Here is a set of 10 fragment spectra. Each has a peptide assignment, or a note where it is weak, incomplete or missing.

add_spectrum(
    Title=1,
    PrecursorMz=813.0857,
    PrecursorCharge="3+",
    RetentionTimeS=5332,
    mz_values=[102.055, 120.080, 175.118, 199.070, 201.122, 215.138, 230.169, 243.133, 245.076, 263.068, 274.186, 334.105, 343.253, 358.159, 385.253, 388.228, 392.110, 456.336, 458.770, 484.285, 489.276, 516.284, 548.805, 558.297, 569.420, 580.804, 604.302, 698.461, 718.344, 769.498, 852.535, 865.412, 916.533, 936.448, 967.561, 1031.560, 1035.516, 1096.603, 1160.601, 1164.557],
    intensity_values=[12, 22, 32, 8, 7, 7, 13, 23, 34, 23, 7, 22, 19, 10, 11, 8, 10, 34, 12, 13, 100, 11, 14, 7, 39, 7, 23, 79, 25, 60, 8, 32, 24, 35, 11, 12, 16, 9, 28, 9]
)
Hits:
1) [TMT6plex]-LLLEAM[Oxidation]DELEVAFNN[Deamidated]TNVR	0.99
Calculated mass: 2436.2409 Da
Cleavages seen: 18 of 18
Protein: Acetyl-CoA carboxylase 1 (Acaca, Q5SWU9)
Organism: Mus musculus
Labelled peaks: y1 +R at 175.12; y2 +V at 274.19; y3 +N at 388.23; y4 +T at 489.28; y5 +N[Deamidated] at 604.30; y6 +N at 718.34; y7 +F at 865.41; y8 +A at 936.45; y9 +V at 1035.52; y10 +E at 1164.56; b1 +[TMT6plex]-L at 343.25; b2 +L at 456.34; b3 +L at 569.42; b4 +E at 698.46; b5 +A at 769.50; b6 +M[Oxidation] at 916.53; b7 +D at 1031.56; b8 +E at 1160.60; b6-CH4SO at 852.54; b7-CH4SO at 967.56; b8-CH4SO at 1096.60; int. LE-CO at 215.14; int. LE at 243.13; int. DE at 245.08; int. M[Oxidation]D at 263.07; int. AM[Oxidation]D at 334.11; int. DEL at 358.16; int. M[Oxidation]DE at 392.11; immonium E at 102.06; immonium F at 120.08; whole tag at 230.17

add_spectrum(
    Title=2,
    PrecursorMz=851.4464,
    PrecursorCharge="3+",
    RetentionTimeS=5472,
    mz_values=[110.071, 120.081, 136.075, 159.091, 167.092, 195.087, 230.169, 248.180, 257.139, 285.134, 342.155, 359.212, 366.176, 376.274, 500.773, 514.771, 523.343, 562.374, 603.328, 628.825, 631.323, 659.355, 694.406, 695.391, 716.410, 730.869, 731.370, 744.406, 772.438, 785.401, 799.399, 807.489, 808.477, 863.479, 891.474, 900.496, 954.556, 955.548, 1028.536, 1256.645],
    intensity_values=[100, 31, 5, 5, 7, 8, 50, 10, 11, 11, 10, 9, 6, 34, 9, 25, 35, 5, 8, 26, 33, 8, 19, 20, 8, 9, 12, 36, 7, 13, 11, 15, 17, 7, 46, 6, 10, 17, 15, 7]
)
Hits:
1) [TMT6plex]-ESGQLFHIDFGHFLGN[Deamidated]FK[TMT6plex]	0.65
2) [TMT6plex]-ESGQLFHIDFGHFLGNFK[TMT6plex] as its M+1 isotope	0.30
Labelled peaks for the first candidate: y1 +K[TMT6plex] at 376.27; y2 +F at 523.34; y4 +GN[Deamidated] at 695.39; y5 +L at 808.48; y6 +F at 955.55; b1 +[TMT6plex]-E at 359.21; b4 +SGQ at 631.32; b5 +L at 744.41; b6 +F at 891.47; b7 +H at 1028.54; b7++ at 514.77; b9 +ID at 1256.65; b9++ at 628.83; b11++ +FG at 730.87; b12++ +H at 799.40; a4 at 603.33; a5 at 716.41; a6 at 863.48; int. GH-CO at 167.09; int. GH at 195.09; int. FH-CO at 257.14; int. FH at 285.13; int. FGH at 342.16; int. HID at 366.18; immonium H at 110.07; immonium F at 120.08; whole tag at 230.17; b11++ iso1 at 731.37

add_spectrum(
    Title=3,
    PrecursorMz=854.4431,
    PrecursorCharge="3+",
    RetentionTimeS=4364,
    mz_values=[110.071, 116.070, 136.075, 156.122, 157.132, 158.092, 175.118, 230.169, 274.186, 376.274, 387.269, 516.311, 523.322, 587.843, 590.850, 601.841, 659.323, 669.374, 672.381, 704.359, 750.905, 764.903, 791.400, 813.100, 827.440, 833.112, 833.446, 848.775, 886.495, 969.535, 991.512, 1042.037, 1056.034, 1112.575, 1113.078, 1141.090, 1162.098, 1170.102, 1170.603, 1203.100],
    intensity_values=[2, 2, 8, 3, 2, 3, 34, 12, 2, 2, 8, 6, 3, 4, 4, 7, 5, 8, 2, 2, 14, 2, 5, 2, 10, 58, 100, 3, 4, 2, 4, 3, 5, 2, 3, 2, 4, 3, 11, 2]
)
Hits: no peptide assigned

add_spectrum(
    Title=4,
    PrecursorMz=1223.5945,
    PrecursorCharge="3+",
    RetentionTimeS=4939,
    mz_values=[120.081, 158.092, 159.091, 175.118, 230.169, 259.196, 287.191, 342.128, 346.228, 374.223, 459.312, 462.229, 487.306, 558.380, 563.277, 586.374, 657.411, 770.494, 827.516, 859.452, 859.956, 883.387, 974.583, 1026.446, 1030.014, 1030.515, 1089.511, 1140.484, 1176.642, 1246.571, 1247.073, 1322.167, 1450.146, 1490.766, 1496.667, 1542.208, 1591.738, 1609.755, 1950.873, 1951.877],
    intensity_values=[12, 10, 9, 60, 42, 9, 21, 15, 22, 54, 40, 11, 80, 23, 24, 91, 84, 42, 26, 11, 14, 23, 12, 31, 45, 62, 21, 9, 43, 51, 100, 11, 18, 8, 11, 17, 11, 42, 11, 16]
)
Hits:
1) [TMT6plex]-GSLVALGFSDGQEARPEDIGWLNGYNETTGER as its M+1 isotope	0.75
2) [TMT6plex]-GSLVALGFSDGQ[Deamidated]EARPEDIGWLNGYNETTGER	0.10
Protein: Phosphatidylinositol 3-kinase regulatory subunit alpha (Pik3r1, P26450)
Organism: Mus musculus
Labelled peaks for the first candidate: y1 +R at 175.12; y4 +TGE at 462.23; y5 +T at 563.28; y9 at 1026.45; y10 +N at 1140.48; y13 +GWL at 1496.67; y14 +I at 1609.76; y17 +PED at 1950.87; y19++ +AR at 1089.51; y22++ +GQE at 1246.57; b1 +[TMT6plex]-G at 287.19; b2 +S at 374.22; b3 +L at 487.31; b4 +V at 586.37; b5 +A at 657.41; b6 +L at 770.49; b7 +G at 827.52; b8 +F at 974.58; b10 +SD at 1176.64; b13 +GQE at 1490.77; b15++ +AR at 859.45; b18++ +PED at 1030.01; y1-NH3 at 158.09; y14-H2O at 1591.74; a1 at 259.20; a2 at 346.23; a3 at 459.31; a4 at 558.38; int. PED at 342.13; immonium F at 120.08; immonium W at 159.09; whole tag at 230.17; b15++ iso1 at 859.96; b18++ iso1 at 1030.52; y22++ iso1 at 1247.07; y17 iso1 at 1951.88

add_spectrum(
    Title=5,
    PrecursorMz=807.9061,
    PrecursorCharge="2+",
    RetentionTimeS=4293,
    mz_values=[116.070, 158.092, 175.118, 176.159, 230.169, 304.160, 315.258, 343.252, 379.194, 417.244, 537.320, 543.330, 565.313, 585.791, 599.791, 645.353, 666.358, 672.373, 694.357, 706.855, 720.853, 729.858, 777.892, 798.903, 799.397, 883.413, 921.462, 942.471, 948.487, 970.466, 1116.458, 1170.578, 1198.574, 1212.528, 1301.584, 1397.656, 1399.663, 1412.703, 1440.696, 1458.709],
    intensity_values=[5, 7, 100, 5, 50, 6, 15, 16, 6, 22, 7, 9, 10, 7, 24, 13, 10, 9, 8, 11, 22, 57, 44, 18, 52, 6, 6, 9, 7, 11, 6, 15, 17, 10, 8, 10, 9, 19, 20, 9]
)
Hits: unassigned

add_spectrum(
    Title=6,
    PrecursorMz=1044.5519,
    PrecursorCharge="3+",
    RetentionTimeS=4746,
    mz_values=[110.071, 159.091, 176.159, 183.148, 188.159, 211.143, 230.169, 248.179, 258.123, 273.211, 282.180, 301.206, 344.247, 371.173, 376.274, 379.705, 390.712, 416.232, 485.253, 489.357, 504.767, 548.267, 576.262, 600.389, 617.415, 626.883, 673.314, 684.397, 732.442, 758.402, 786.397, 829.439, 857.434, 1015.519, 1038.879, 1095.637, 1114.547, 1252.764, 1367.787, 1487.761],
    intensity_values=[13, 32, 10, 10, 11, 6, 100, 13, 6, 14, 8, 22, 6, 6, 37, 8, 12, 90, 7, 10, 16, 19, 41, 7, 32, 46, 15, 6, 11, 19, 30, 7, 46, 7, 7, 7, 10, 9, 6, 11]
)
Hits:
1) [TMT6plex]-ADC[Carbamidomethyl]PIAWANLM[Dioxidation]LFDYK[TMT6plex]DQLK[TMT6plex]	0.80
2) [TMT6plex]-ADC[Carbamidomethyl]PIAW[Dioxidation]ANLMLFDYK[TMT6plex]DQLK[TMT6plex]	0.05
Labelled peaks for the first candidate: y1 +K[TMT6plex] at 376.27; y2 +L at 489.36; y3 +Q at 617.42; y4 +D at 732.44; y6 +YK[TMT6plex] at 1252.76; y6++ at 626.88; y7 +D at 1367.79; y7++ at 684.40; b1 +[TMT6plex]-A at 301.21; b2 +D at 416.23; b3 +C[Carbamidomethyl] at 576.26; b4 +P at 673.31; b5 +I at 786.40; b6 +A at 857.43; b8 +WA at 1114.55; y3-NH3 at 600.39; a1 at 273.21; a3 at 548.27; a5 at 758.40; a6 at 829.44; precursor-NH3+++ at 1038.88; int. PI-CO at 183.15; int. PI at 211.14; int. AW at 258.12; int. PIA at 282.18; int. C[Carbamidomethyl]PI at 371.17; immonium W at 159.09; whole tag at 230.17

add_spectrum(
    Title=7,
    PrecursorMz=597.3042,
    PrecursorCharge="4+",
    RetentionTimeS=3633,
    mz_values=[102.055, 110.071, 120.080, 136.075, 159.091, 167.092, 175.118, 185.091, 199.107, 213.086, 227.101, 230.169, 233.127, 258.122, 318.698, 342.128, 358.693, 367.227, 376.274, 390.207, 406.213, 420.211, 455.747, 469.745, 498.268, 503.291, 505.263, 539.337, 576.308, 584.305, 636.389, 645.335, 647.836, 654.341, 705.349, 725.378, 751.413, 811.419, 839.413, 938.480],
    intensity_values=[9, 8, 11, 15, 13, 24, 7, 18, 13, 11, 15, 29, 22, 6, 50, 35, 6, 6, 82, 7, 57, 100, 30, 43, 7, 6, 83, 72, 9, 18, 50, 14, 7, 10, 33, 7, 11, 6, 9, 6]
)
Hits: no confident match

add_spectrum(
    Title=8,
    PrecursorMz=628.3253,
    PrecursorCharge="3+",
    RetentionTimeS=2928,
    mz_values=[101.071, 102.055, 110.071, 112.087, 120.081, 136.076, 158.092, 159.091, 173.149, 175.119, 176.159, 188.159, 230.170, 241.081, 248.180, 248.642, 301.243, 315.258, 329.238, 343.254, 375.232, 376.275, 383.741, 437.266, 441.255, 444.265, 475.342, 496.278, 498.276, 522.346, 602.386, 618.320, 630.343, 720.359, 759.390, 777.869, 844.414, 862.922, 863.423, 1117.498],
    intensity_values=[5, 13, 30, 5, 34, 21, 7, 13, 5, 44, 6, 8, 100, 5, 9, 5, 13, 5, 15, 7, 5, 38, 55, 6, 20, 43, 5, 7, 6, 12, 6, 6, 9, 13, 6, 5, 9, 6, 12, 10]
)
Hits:
1) [TMT6plex]-VDWQ[Deamidated]ENDFSK[TMT6plex]R	0.90
2) [TMT6plex]-VDWQEN[Deamidated]DFSK[TMT6plex]R	0.05
Calculated mass: 1881.9627 Da
Cleavages seen: 8 of 10
Protein: Acetyl-CoA carboxylase 1 (Acaca, Q5SWU9)
Organism: Mus musculus
Labelled peaks for the first candidate: y1 +R at 175.12; y4++ +FSK[TMT6plex] at 383.74; y5++ +D at 441.26; y6++ +N at 498.28; y9++ +WQ[Deamidated]E at 720.36; y10++ +D at 777.87; b1 +[TMT6plex]-V at 329.24; b2 +D at 444.27; b3 +W at 630.34; b4 +Q[Deamidated] at 759.39; b7 +END at 1117.50; y1-NH3 at 158.09; y3-NH3 at 602.39; y4-NH3++ at 375.23; a1 at 301.24; immonium E at 102.06; immonium R-NH3 at 112.09; immonium F at 120.08; immonium W at 159.09; whole tag at 230.17

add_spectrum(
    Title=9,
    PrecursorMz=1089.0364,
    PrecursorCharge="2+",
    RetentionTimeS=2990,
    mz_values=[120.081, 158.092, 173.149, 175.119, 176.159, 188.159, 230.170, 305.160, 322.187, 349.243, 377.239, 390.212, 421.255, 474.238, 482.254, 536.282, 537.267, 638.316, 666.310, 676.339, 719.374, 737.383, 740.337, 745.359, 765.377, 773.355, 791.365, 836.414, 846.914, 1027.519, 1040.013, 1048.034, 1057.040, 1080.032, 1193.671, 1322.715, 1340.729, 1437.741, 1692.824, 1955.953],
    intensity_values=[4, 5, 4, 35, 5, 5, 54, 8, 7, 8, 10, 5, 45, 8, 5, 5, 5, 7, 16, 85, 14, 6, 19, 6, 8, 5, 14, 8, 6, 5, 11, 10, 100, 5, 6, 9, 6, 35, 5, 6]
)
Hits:
1) [TMT6plex]-FC[Carbamidomethyl]EVAK[TMT6plex]EN[Deamidated]GM[Oxidation]DVFR	0.90
Calculated mass: 2176.0699 Da
Cleavages seen: 12 of 13
Labelled peaks: y1 +R at 175.12; y2 +F at 322.19; y3 +V at 421.26; y4 +D at 536.28; y6 +GM[Oxidation] at 740.34; b1 +[TMT6plex]-F at 377.24; b2 +C[Carbamidomethyl] at 537.27; b3 +E at 666.31; b4 +V at 765.38; b5 +A at 836.41; b6 +K[TMT6plex] at 1193.67; b7 +E at 1322.72; b8 +N[Deamidated] at 1437.74; b8++ at 719.37; y1-NH3 at 158.09; y2-NH3 at 305.16; y6-CH4SO at 676.34; y7-CH4SO at 791.37; b11-CH4SO at 1692.82; a1 at 349.24; a3 at 638.32; a4 at 737.38; precursor-CH4SO++ at 1057.04; precursor-H2O++ at 1080.03; immonium F at 120.08; whole tag at 230.17

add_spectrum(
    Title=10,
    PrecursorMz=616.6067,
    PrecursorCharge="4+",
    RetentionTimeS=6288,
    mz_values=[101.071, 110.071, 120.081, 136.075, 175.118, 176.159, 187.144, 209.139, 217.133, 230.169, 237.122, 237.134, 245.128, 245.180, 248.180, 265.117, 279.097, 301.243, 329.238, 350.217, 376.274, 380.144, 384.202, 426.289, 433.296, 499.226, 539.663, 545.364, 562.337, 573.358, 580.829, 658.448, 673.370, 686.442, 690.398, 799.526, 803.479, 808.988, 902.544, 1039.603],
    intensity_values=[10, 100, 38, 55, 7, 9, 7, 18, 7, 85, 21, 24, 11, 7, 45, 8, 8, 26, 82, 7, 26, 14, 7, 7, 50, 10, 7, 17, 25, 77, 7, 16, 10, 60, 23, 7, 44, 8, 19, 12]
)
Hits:
1) [TMT6plex]-VPFILTYDFVHVIQQ[Deamidated]GK[TMT6plex]	0.99
Calculated mass: 2462.3979 Da
Cleavages seen: 12 of 16
Labelled peaks: y1 +K[TMT6plex] at 376.27; y2 +G at 433.30; y3 +Q[Deamidated] at 562.34; y4 +Q at 690.40; y5 +I at 803.48; y6 +V at 902.54; y7 +H at 1039.60; b1 +[TMT6plex]-V at 329.24; b2 +P at 426.29; b3 +F at 573.36; b4 +I at 686.44; b5 +L at 799.53; y4-NH3 at 673.37; a1 at 301.24; a3 at 545.36; a4 at 658.45; int. VH-CO at 209.14; int. PF-CO at 217.13; int. TY-CO at 237.12; int. VH at 237.13; int. PF at 245.13; int. TY at 265.12; int. YD at 279.10; int. HVI at 350.22; int. TYD at 380.14; int. FVH at 384.20; int. DFVH at 499.23; immonium Q at 101.07; immonium H at 110.07; immonium F at 120.08; immonium Y at 136.08; whole tag at 230.17

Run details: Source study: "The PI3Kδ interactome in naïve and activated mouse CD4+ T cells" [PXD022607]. This sample is of Mus musculus origin. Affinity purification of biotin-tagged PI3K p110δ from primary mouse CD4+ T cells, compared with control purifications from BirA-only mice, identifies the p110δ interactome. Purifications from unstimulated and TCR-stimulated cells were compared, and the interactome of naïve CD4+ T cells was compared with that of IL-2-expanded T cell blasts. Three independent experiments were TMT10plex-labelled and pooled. Experimental condition: material: CD4+ T cell blasts; extract: streptavidin affinity purification; mixed: p110δ-AviTag vs control pull-down, unstimulated vs TCR-stimulated. The protease here was trypsin. The peptide ions were fragmented by HCD; the mass spectrometer was Q Exactive Plus.